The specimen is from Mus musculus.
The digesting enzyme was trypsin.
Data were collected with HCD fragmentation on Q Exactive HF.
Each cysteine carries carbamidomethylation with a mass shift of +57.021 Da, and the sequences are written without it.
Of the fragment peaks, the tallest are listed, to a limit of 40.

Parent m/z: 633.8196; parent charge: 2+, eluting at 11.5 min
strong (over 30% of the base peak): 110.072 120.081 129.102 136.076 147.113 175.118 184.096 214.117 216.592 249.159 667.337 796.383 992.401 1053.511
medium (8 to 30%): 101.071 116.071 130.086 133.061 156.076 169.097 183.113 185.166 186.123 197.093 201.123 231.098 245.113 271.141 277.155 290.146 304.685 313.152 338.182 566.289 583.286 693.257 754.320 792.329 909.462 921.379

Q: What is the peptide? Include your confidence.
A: VNGSLETK[Succinyl]YR, probability 99%

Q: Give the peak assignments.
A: 136.08 is imm. Y; 175.12 is y1; 796.38 is y5; 1053.51 is y8; 667.34 is y4; 214.12 is b2; 909.46 is y6; 338.18 is y2; 197.09 is b2-NH3; 566.29 is y3; 186.12 is a2; 271.14 is b3

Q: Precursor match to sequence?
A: -0.4 ppm, based on a calculated m/z of 633.8199.

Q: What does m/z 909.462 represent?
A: The annotation at m/z 909.462 is y6, which stands for the last 6 residues (LETKYR), charge 1+.